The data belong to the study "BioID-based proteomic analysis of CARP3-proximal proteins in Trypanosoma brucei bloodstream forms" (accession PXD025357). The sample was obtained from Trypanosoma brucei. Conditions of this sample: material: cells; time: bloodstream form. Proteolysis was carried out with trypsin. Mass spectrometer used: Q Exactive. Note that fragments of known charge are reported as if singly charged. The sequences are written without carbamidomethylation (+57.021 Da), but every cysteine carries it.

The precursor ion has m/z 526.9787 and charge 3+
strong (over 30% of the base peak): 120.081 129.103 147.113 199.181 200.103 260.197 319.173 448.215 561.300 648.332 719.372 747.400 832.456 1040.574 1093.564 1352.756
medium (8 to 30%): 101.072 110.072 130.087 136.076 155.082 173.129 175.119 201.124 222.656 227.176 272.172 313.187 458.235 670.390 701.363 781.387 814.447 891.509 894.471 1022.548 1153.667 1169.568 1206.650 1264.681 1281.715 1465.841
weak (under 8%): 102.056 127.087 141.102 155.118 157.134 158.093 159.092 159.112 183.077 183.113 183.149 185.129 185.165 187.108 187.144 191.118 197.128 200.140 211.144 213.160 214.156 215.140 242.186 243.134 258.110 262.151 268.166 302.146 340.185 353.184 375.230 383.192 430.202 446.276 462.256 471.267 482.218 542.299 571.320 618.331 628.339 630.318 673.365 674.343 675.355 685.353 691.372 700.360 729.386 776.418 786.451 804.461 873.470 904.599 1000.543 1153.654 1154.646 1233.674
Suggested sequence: ILAQLPLRPDSDLK, probability 99%
Elemental formula: C71H123N19O21
Monoisotopic mass: 1577.9141 Da
Mass error: +0.1 ppm
Matched intensity: 30%
Bonds covered: 9 of 13
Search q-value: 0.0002
Neutral mass: 1577.914 Da
Order not fixed by the main ion series: P6-R8, P9-D10, S11-D12
Assignments: 101.072 (immonium Q) | 129.103 (y(1)-H2O) | 130.087 (y(1)-NH3) | 147.113 (y(1)) | 199.181 (a(2)) | 227.176 (b(2)) | 242.186 (y(2)-H2O) | 260.197 (y(2)) | 313.187 (internal LAQ) | 462.256 (y(4)) | 674.343 (y(6)) | 1040.574 (y(9)) | 1153.654 (y(10)) | 1264.681 (y(11)-NH3) | 1281.715 (y(11)) | 1352.756 (y(12)) | 1465.841 (y(13))